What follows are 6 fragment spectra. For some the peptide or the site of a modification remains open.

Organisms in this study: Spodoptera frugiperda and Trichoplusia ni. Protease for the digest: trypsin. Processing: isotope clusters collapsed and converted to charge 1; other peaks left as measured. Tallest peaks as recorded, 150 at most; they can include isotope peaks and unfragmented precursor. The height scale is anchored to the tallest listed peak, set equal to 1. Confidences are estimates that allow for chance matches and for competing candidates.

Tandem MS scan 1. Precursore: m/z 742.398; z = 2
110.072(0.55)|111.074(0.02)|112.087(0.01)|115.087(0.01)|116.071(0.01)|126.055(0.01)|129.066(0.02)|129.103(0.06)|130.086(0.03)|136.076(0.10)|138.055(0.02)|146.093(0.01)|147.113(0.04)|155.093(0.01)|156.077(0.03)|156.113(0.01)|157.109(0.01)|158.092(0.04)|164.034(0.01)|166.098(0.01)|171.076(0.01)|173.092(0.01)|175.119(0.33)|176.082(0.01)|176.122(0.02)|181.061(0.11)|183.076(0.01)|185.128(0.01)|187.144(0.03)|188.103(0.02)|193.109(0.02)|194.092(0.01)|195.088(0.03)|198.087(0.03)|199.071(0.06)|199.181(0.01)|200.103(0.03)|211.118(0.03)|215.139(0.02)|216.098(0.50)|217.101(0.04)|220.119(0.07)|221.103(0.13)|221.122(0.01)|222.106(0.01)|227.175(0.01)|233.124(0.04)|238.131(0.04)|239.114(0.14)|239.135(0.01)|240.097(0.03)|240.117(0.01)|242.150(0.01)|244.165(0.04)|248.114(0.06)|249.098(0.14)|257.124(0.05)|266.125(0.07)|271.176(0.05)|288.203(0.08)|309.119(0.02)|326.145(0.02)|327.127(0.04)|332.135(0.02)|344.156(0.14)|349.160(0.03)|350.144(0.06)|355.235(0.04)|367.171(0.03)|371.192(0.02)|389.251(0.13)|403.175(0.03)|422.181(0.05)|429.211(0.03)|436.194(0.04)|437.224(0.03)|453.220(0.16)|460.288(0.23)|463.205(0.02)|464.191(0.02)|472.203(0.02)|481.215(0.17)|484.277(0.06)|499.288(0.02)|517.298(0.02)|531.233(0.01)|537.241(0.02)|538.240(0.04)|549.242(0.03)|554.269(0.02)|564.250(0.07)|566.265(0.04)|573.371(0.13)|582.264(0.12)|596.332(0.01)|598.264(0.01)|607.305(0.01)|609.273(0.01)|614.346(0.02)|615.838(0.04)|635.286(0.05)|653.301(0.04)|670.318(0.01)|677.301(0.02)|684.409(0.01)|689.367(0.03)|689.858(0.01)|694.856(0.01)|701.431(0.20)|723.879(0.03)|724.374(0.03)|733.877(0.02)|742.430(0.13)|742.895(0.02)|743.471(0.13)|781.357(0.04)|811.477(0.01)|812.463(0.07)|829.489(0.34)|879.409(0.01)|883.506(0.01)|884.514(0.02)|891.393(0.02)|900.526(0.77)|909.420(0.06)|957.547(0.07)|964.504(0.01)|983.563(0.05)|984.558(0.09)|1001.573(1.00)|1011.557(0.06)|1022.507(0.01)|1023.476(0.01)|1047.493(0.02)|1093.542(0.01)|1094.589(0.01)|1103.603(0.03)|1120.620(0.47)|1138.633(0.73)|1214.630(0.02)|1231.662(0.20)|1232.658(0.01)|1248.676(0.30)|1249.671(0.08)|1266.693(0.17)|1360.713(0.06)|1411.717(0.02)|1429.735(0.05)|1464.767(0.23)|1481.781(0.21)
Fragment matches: no assignments
Hits: no confident match

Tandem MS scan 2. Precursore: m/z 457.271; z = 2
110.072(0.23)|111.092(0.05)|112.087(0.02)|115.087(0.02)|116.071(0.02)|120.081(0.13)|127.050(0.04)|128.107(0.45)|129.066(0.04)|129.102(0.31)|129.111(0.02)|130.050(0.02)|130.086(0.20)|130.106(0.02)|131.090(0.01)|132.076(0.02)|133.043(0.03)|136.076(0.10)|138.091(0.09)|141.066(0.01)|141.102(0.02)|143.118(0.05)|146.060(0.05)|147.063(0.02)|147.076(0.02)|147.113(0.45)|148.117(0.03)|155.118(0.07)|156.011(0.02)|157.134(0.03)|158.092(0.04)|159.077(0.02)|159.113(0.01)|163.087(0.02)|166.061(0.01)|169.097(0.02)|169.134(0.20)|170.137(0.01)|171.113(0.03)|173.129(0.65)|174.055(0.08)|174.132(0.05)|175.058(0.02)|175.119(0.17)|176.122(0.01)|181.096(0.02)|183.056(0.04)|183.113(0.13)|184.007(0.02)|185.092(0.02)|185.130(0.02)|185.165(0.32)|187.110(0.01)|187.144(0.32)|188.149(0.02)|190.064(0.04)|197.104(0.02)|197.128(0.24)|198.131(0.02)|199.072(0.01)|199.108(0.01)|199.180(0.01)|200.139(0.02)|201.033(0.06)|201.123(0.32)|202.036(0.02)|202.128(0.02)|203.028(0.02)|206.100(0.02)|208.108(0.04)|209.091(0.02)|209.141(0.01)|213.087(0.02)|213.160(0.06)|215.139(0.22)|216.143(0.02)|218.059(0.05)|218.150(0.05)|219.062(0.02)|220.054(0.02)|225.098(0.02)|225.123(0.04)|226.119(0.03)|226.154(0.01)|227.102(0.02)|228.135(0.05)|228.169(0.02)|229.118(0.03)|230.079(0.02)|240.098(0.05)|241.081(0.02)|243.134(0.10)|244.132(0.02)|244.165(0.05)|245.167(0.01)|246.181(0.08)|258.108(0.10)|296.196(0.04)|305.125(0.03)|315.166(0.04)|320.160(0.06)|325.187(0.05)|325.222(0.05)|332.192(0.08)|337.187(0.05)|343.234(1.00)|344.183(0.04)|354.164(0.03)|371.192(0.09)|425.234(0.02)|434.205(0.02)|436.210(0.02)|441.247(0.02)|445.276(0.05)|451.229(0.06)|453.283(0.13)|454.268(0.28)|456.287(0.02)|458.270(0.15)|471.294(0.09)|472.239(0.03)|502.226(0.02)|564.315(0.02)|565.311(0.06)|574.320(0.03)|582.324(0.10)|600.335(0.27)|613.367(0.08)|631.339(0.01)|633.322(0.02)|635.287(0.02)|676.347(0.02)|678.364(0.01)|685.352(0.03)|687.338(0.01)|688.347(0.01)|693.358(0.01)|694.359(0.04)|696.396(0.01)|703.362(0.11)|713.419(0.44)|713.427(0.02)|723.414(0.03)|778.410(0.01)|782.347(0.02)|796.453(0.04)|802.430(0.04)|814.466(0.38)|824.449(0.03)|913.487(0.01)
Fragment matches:
- 147.113: y1
- 246.181: y2
- 343.234: y3
- 471.294: y4
- 600.335: y5
- 713.419: y6
- 814.466: y7
- 201.123: b2
- 129.102: y1-H2O
- 130.086: y1-NH3
- 228.169: y2-H2O
- 325.222: y3-H2O
- 453.283: y4-H2O
- 454.268: y4-NH3
- 582.324: y5-H2O
- 696.396: y6-NH3
- 796.453: y7-H2O
- 183.113: b2-H2O
- 296.196: b3-H2O
- 173.129: a2
- 169.134: internal-PV-CO
- 187.144: internal-TL-CO
- 197.128: internal-PV
- 215.139: internal-TL
- 225.123: internal-LE-H2O
- 226.119: internal-QP
- 240.098: internal-EQ-H2O
- 243.134: internal-LE
- 258.108: internal-EQ
- 325.187: internal-QPV
- 344.183: internal-TLE
- 371.192: internal-LEQ
- 472.239: internal-TLEQ
- 131.090: y1-NH3 M+1
- 148.117: y1 M+1
- 170.137: internal-PV-CO M+1
- 174.132: a2 M+1
- 188.149: internal-TL-CO M+1
- 198.131: internal-PV M+1
- 202.128: b2 M+1
- 216.143: internal-TL M+1
Hits:
1. VTLEQPVK (0.99)
Explained intensity: 59%

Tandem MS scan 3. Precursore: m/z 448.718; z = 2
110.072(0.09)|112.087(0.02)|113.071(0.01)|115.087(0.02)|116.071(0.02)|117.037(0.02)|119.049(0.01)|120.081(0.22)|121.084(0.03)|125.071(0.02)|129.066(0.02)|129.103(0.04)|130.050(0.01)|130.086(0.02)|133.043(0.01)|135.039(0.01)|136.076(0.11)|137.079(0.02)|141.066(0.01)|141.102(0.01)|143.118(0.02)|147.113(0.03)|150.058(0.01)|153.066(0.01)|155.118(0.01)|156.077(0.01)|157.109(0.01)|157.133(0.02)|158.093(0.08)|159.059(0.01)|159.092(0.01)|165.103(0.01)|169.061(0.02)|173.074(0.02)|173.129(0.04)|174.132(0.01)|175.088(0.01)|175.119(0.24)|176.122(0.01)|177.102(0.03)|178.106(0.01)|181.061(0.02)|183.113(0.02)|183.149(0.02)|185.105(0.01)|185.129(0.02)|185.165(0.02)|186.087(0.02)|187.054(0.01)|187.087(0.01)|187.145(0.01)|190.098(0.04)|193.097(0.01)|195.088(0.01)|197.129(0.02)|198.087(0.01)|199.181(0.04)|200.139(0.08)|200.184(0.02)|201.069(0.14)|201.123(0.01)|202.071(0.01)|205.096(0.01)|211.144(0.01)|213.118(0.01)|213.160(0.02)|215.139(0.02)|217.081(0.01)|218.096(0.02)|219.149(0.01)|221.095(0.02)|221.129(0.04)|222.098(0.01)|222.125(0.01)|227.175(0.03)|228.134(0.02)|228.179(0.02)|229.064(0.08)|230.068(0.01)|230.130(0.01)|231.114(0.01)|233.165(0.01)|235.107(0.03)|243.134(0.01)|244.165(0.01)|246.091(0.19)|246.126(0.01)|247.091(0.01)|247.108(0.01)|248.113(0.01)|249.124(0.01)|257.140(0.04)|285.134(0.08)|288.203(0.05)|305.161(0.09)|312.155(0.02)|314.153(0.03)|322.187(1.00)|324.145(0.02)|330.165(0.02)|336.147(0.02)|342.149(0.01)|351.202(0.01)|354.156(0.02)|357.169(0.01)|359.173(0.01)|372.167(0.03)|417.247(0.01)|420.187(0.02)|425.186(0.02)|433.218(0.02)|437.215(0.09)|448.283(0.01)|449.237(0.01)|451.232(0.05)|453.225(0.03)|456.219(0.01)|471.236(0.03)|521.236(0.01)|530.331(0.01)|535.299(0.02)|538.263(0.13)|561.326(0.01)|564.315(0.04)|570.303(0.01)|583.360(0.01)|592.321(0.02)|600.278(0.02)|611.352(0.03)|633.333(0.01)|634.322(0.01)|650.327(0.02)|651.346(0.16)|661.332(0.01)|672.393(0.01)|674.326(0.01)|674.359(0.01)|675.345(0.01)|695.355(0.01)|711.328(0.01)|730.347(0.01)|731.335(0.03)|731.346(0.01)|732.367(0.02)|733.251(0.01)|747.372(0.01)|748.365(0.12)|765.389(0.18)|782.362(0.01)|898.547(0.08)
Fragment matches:
- 175.119: y1
- 322.187: y2
- 437.215: y3
- 538.263: y4
- 651.346: y5
- 765.389: y6
- 246.091: b2
- 359.173: b3
- 157.109: y1-H2O
- 158.093: y1-NH3
- 305.161: y2-NH3
- 420.187: y3-NH3
- 521.236: y4-NH3
- 633.333: y5-H2O
- 634.322: y5-NH3
- 747.372: y6-H2O
- 748.365: y6-NH3
- 229.064: b2-NH3
- 342.149: b3-NH3
- 218.096: a2
- 187.145: internal-LT-CO
- 197.129: internal-LT-H2O
- 200.139: internal-NL-CO
- 215.139: internal-LT
- 217.081: internal-TD
- 228.134: internal-NL
- 312.155: internal-LTD-H2O
- 330.165: internal-LTD
- 112.087: Imm-R-NH3
- 120.081: Imm-F
- 121.084: Imm-F M+1
- 176.122: y1 M+1
- 230.068: b2-NH3 M+1
Hits:
1. MNLTDFR (0.98)
Explained intensity: 56%

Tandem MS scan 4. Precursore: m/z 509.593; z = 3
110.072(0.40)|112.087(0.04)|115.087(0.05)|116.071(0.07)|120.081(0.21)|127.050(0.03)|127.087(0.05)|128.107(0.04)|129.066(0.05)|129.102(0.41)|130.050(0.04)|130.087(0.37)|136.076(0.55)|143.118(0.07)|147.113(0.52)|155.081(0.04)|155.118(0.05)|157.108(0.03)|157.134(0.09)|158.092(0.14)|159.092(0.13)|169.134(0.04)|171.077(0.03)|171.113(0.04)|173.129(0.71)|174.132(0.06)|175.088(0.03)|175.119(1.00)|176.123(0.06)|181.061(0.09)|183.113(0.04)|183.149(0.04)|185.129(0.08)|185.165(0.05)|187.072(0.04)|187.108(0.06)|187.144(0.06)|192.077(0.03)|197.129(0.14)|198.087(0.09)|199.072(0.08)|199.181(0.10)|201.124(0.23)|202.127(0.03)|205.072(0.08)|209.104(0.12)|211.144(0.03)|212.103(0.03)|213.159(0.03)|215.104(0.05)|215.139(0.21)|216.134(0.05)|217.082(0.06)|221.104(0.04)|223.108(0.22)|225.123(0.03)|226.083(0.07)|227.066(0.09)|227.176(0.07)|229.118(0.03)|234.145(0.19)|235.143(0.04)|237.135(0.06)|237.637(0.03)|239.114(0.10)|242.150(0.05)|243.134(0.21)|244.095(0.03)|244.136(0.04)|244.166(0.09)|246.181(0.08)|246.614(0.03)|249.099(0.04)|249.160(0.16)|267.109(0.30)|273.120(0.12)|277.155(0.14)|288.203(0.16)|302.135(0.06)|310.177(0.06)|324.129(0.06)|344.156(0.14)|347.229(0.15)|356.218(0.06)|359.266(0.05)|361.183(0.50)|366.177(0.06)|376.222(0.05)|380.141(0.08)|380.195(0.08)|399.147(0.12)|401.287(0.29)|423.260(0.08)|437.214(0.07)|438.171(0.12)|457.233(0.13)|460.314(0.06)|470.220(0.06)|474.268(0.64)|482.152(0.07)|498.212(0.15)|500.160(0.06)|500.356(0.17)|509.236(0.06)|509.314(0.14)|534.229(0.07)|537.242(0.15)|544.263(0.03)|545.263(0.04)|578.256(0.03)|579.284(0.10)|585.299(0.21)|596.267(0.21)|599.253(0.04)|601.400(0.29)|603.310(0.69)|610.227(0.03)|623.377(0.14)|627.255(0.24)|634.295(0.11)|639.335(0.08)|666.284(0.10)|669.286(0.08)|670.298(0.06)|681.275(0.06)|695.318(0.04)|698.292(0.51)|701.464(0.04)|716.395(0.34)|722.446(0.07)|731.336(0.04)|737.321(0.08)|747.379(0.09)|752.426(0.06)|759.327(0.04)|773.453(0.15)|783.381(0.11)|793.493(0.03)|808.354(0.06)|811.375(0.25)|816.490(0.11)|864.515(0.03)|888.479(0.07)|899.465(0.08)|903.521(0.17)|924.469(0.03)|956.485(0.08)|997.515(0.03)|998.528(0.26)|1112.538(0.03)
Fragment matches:
- 175.119: y1
- 361.183: y3
- 474.268: y4
- 603.310: y5
- 716.395: y6
- 399.147: b3
- 498.212: b4
- 627.255: b5
- 698.292: b6
- 811.375: b7
- 924.469: b8
- 157.108: y1-H2O
- 158.092: y1-NH3
- 273.120: y2-NH3
- 344.156: y3-NH3
- 585.299: y5-H2O
- 198.087: b2-CH4SO
- 610.227: b5-NH3
- 634.295: b6-CH4SO
- 747.379: b7-CH4SO
- 470.220: a4
- 670.298: a6
- 783.381: a7
- 356.218: internal-LLE
- 366.177: internal-HVE
- 437.214: internal-HVEA
- 110.072: Imm-H
- 112.087: Imm-R-NH3
- 176.123: y1 M+1
Hits:
1. NM[+15.9949]HVEALLEIADR (0.99)
Explained intensity: 34%

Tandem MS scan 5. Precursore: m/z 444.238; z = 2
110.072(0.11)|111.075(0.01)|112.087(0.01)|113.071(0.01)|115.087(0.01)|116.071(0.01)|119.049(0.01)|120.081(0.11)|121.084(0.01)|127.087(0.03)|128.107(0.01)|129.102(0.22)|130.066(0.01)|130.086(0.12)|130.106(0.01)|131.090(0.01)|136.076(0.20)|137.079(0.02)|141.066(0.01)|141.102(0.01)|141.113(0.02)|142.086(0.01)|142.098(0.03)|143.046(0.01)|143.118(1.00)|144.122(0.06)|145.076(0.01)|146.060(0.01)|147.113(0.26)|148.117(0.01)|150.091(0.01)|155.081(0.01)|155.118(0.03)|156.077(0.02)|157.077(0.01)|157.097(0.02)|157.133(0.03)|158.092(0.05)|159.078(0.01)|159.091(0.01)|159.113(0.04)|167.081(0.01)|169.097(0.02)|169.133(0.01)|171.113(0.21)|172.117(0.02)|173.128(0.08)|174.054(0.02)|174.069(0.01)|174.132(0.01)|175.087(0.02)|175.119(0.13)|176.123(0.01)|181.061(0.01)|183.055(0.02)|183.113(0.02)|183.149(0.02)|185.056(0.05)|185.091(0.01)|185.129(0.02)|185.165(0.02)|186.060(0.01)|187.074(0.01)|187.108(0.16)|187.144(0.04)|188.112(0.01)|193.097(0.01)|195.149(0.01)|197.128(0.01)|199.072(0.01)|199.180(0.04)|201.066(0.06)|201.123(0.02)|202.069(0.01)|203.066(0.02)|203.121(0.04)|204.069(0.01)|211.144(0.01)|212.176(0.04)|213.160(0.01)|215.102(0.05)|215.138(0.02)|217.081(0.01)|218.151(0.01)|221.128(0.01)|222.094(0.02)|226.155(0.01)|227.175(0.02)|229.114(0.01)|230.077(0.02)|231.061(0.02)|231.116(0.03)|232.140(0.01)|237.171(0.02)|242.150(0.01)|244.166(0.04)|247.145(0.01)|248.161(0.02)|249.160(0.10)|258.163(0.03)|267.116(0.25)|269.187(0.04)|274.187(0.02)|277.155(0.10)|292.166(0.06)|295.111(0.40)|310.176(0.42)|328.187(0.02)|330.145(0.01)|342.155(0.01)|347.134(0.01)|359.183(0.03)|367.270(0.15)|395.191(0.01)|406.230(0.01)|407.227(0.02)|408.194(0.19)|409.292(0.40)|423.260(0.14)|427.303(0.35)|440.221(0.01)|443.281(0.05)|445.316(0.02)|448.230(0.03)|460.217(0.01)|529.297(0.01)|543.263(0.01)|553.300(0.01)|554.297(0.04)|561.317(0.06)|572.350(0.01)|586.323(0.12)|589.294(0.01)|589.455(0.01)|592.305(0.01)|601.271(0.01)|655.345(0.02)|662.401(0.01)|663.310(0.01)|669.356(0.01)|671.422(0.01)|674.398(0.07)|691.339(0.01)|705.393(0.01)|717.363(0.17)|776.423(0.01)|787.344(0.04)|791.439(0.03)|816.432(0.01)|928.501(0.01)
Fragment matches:
- 147.113: y1
- 310.176: y2
- 423.260: y3
- 586.323: y4
- 717.363: y5
- 359.183: y5^2+
- 816.432: y6
- 171.113: b2
- 129.102: y1-H2O
- 130.086: y1-NH3
- 292.166: y2-H2O
- 406.230: y3-NH3
- 143.118: a2
- 408.194: internal-MYL
- 136.076: Imm-Y
- 130.106: y1-H2O M+1
- 131.090: y1-NH3 M+1
- 137.079: Imm-Y M+1
- 144.122: a2 M+1
- 148.117: y1 M+1
- 172.117: b2 M+1
Hits:
1. AVMYLYK (0.95)
Explained intensity: 42%

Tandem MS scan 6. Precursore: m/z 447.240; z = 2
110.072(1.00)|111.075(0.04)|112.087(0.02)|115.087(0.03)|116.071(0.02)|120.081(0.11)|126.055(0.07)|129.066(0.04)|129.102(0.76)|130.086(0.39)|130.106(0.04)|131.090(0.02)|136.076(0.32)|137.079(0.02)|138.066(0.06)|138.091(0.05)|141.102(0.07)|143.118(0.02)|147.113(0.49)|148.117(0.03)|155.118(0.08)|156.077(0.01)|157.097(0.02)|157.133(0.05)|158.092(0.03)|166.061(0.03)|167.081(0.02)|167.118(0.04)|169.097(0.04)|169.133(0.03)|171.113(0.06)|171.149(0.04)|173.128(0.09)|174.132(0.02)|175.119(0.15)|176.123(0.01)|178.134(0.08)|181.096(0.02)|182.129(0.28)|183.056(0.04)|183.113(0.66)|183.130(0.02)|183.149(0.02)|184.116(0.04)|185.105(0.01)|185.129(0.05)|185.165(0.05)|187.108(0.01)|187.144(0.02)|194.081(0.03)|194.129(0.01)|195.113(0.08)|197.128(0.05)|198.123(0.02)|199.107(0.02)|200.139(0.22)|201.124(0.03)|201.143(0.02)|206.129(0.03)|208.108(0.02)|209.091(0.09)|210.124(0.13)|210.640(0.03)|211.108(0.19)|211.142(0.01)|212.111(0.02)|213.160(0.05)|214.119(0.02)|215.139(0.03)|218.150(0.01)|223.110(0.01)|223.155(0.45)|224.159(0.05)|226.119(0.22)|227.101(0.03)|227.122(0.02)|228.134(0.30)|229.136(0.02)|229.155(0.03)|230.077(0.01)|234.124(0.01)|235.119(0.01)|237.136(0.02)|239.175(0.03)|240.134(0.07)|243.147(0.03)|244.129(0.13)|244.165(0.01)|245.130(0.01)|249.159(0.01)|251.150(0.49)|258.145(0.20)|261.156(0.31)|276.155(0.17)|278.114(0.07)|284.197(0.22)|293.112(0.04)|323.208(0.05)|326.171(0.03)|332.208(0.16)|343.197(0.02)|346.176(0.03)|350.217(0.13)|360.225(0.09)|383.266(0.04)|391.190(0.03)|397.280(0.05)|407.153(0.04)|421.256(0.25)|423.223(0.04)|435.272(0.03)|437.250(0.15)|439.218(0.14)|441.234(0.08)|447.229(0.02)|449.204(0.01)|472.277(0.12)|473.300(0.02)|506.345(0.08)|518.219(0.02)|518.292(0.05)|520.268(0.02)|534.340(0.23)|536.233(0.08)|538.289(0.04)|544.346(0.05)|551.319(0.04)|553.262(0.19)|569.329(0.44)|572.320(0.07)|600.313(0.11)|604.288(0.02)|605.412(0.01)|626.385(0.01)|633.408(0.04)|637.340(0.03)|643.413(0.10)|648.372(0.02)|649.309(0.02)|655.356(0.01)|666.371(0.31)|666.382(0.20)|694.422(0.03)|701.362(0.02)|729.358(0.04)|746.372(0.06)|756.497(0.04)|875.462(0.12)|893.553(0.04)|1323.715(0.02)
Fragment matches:
- 147.113: y1
- 276.155: y2
- 439.218: y3
- 553.262: y4
- 228.134: b2
- 129.102: y1-H2O
- 130.086: y1-NH3
- 258.145: y2-H2O
- 536.233: y4-NH3
- 210.124: b2-H2O
- 211.108: b2-NH3
- 323.208: b3-H2O
- 437.250: b4-H2O
- 600.313: b5-H2O
- 729.358: b6-H2O
- 200.139: a2
- 407.153: internal-NYE
- 136.076: Imm-Y
- 130.106: y1-H2O M+1
- 131.090: y1-NH3 M+1
- 137.079: Imm-Y M+1
- 148.117: y1 M+1
- 201.143: a2 M+1
- 212.111: b2-NH3 M+1
- 229.136: b2 M+1
Hits:
1. QVLNYEK (0.90)
Explained intensity: 30%